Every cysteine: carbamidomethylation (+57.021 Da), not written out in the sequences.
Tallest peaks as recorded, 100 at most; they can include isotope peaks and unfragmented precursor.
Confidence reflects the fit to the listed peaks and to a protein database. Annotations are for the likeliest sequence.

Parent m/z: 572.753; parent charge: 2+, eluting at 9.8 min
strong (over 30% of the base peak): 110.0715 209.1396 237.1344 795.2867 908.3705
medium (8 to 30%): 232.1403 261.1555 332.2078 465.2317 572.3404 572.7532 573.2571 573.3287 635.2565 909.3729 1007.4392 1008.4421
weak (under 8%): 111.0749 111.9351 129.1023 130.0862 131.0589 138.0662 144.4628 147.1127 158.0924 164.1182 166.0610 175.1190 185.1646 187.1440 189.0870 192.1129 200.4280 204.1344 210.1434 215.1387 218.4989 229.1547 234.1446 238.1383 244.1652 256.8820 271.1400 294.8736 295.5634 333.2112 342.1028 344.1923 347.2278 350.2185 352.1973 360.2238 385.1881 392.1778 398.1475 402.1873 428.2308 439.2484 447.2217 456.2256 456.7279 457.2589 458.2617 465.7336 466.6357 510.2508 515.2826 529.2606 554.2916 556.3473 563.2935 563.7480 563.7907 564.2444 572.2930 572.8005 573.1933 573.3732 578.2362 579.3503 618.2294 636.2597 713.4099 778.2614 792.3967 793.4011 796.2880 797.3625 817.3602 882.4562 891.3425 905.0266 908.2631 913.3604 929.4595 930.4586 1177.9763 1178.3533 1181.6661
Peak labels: 110.0715 -> immonium H; 111.0749 -> immonium H M+1; 158.0924 -> y1-NH3; 175.1190 -> y1; 209.1396 -> a2; 210.1434 -> a2 M+1; 232.1403 -> y2; 237.1344 -> b2; 238.1383 -> b2 M+1; 332.2078 -> b3-H2O; 333.2112 -> b3-H2O M+1; 350.2185 -> b3; 398.1475 -> y7^2; 510.2508 -> b4; 563.7480 -> parent-H2O^2; 564.2444 -> parent-H2O^2 M+1; 572.7532 -> parent^2; 573.2571 -> parent^2 M+1; 578.2362 -> y5; 618.2294 -> y6-NH3; 635.2565 -> y6; 636.2597 -> y6 M+1; 778.2614 -> y7-NH3; 795.2867 -> y7; 796.2880 -> y7 M+1; 891.3425 -> y8-NH3; 908.3705 -> y8; 909.3729 -> y8 M+1; 913.3604 -> b8; 1007.4392 -> y9; 1008.4421 -> y9 M+1
ID: HVICGGCEGR (near certain, 99%)
Formula: C44H73N17O15S2
Protein: Chaperone regulator (A0A0F7SQ44)
Residues the ladder does not order: G6-E8

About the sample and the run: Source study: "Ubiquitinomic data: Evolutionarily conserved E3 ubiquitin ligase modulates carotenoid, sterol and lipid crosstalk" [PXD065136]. Taxonomy: Phaffia rhodozyma. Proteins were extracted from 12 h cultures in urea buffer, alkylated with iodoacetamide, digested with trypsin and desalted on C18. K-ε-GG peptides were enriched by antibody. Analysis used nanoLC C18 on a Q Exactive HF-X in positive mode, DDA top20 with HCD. Proteolysis: trypsin. Instrument: Q Exactive HF-X, HCD.